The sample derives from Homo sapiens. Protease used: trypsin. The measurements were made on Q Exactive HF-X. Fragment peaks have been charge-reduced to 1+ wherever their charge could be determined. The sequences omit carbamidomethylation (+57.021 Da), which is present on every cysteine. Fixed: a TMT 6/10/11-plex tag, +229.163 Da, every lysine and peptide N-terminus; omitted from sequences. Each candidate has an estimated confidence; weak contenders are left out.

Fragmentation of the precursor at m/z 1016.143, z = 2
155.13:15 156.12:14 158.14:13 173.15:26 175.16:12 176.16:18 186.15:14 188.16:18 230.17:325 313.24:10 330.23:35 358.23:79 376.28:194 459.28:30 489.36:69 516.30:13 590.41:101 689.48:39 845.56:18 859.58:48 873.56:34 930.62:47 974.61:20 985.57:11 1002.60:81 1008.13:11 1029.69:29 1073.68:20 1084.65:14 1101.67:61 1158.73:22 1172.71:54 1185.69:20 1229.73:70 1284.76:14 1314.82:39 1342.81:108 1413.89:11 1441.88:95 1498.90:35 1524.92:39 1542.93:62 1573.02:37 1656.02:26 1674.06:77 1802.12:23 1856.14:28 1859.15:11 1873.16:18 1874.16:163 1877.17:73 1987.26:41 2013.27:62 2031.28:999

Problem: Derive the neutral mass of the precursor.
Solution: 2030.271 Da [(m/z − 1.00728) × 2].

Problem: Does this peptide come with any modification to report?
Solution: No, there is none to report.

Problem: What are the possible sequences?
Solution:
  QTGKEVAGLVTLK (confidence 99%)

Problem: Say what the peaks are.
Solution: [(2031.28, "prec"), (230.17, "intact tag"), (376.28, "y1"), (1342.81, "b9"), (590.41, "y3"), (1441.88, "b10"), (1002.60, "b5"), (358.23, "b1"), (1674.06, "y12"), (1229.73, "b8"), (489.36, "y2"), (1542.93, "b11"), (1101.67, "b6"), (1172.71, "b7"), (859.58, "y6"), (930.62, "y7"), (1524.92, "b11-H2O"), (1314.82, "a9"), (689.48, "y4"), (1573.02, "y11"), (330.23, "a1"), (873.56, "b4"), (459.28, "b2"), (1029.69, "y8"), (1656.02, "b12"), (1158.73, "y9"), (1073.68, "a6"), (974.61, "a5"), (845.56, "a4"), (1084.65, "b6-NH3"), (516.30, "b3"), (1413.89, "a10"), (985.57, "b5-NH3")]

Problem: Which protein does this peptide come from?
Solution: Large ribosomal subunit protein uL11m (MRPL11, Q9Y3B7), residues 103 to 115.